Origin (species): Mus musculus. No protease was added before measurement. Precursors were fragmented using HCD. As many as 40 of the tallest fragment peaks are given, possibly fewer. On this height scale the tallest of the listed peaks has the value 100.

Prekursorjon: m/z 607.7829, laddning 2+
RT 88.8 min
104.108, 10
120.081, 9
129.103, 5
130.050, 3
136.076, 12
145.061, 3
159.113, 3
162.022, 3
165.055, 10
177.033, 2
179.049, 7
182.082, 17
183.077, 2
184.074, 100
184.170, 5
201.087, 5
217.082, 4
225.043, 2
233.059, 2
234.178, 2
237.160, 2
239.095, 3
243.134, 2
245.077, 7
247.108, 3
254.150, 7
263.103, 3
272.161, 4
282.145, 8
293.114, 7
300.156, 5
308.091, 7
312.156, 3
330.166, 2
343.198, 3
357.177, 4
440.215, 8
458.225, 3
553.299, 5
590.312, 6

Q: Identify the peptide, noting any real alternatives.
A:
- [Acetyl]-ASVGTLAFDEY | 0.99

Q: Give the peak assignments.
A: 120.081 Imm-F, 136.076 Imm-Y, 182.082 y1, 183.077 b2-H2O, 201.087 b2, 272.161 a3, 282.145 b3-H2O, 293.114 y2-H2O, 300.156 b3, 343.198 int. GTLA, 357.177 b4, 440.215 b5-H2O, 458.225 b5, 553.299 b6-H2O